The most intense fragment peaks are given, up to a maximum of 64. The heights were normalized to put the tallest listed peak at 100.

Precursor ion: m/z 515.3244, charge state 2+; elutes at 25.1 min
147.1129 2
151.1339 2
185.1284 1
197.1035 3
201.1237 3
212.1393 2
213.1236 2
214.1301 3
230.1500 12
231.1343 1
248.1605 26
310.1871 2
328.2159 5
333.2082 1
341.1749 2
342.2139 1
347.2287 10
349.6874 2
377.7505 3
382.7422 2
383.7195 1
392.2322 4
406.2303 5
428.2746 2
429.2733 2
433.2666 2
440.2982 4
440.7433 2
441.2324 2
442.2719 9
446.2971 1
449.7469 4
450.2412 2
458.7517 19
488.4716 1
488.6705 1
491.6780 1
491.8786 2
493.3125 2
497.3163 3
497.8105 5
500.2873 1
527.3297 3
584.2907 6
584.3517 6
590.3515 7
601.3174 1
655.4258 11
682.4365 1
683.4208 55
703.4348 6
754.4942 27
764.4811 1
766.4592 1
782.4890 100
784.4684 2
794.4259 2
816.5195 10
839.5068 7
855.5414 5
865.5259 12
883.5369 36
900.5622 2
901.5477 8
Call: GRILSGVVTK
Confidence in the match: 99%
Modified residues: none | Elemental formula: C45H84N14O13 | Theoretical neutral mass: 1028.6342 Da | Precursor mass error: +0.0 ppm | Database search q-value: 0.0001
Fragment ions:
147.1129 2 y(1)
151.1339 2 ?
185.1284 1 ?
197.1035 3 b(2)-17
201.1237 3 int(LS)
212.1393 2 ?
213.1236 2 ?
214.1301 3 b(2)
230.1500 12 y(2)-18
231.1343 1 y(2)-17
248.1605 26 y(2)
310.1871 2 b(3)-17
328.2159 5 ?
333.2082 1 b(7)-18^2
341.1749 2 ?
342.2139 1 b(7)^2
347.2287 10 y(3)
349.6874 2 ?
377.7505 3 ?
382.7422 2 b(8)-18^2
383.7195 1 ?
392.2322 4 ?
406.2303 5 ?
428.2746 2 ?
429.2733 2 y(4)-17
433.2666 2 b(9)-18^2
440.2982 4 b(4)
440.7433 2 ?
441.2324 2 ?
442.2719 9 b(9)^2
446.2971 1 y(4)
449.7469 4 ?
450.2412 2 ?
458.7517 19 ?
488.4716 1 ?
488.6705 1 ?
491.6780 1 ?
491.8786 2 ?
493.3125 2 ?
497.3163 3 ?
497.8105 5 ?
500.2873 1 ?
527.3297 3 b(5)
584.2907 6 ?
584.3517 6 b(6)
590.3515 7 y(6)
601.3174 1 ?
655.4258 11 a(7)
682.4365 1 ?
683.4208 55 b(7)
703.4348 6 y(7)
754.4942 27 a(8)
764.4811 1 b(8)-18
766.4592 1 ?
782.4890 100 b(8)
784.4684 2 ?
794.4259 2 ?
816.5195 10 y(8)
839.5068 7 ?
855.5414 5 a(9)
865.5259 12 b(9)-18
883.5369 36 b(9)
900.5622 2 ?
901.5477 8 ?

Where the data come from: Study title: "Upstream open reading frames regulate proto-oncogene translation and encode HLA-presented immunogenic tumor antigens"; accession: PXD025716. Taxon: Homo sapiens. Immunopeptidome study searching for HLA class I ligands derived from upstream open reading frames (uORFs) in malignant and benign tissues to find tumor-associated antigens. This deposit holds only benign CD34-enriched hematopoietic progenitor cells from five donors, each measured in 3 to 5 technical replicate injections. Experimental condition: material: CD34-enriched hematopoietic progenitor cells from mobilized blood; clinical group: benign (no hematological malignancy); extract: HLA class I peptides (W6/32 immunoaffinity); method: nano-LC-MS/MS, Orbitrap Fusion Lumos, CID, positive. The peptides were not produced by a protease digestion step. Fragmented by CID.